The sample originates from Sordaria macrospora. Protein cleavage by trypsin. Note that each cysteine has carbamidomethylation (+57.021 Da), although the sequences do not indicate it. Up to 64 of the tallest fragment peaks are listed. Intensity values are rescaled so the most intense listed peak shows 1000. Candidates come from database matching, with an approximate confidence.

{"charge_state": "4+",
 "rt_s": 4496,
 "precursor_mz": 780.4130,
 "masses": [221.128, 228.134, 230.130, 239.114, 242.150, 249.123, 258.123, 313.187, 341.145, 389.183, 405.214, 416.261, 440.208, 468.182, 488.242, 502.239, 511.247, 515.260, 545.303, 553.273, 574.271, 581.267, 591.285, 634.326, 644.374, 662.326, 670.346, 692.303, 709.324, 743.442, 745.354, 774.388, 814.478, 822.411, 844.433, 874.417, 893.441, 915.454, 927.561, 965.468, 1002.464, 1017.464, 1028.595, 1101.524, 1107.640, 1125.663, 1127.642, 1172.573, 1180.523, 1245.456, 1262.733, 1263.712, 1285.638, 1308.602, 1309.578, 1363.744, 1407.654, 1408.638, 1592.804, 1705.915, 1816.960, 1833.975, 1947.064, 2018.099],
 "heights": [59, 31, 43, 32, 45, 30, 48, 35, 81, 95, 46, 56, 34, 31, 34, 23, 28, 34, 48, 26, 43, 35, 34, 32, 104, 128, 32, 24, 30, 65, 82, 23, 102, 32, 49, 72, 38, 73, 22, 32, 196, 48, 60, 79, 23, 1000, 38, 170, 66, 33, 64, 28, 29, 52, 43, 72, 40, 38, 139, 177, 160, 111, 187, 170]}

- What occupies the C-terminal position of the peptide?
  Arginine, symbol R.

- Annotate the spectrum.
  416.261 (y3 +LQR); 545.303 (y4 +E); 644.374 (y5 +V); 743.442 (y6 +V); 814.478 (y7 +A); 927.561 (y8 +L); 1028.595 (y9 +T); 1125.663 (y10 +P); 1262.733 (y11 +H); 1705.915 (y15); 1833.975 (y16 +Q); 1947.064 (y17 +I); 2018.099 (y18 +A); 258.123 (b2 +AW); 515.260 (b4 +KE); 662.326 (b5 +F); 874.417 (b7 +PD); 1002.464 (b8 +Q); 1101.524 (b9 +V); 1172.573 (b10 +A); 1107.640 (y10-H2O); 1816.960 (y16-NH3); 634.326 (b11-H2O²⁺); 230.130 (a2); 228.134 (internal QV); 239.114 (internal TH); 242.150 (internal IQ); 313.187 (internal AIQ); 341.145 (internal PDQ); 405.214 (internal KEF); 468.182 (internal NDTH); 511.247 (internal PDQVA)

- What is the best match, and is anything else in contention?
  AWKEFPDQVAIQLNDTHPTLAVVELQR
P(correct): 0.99
Next best: none in contention
Probable second peptide in the scan: FTGGLDPLMVQYNESIHFDR (3+, m/z 780.37): 249.123 (b2); 574.271 (y4); 774.388 (y6); 1308.602 (y10); 1407.654 (y11)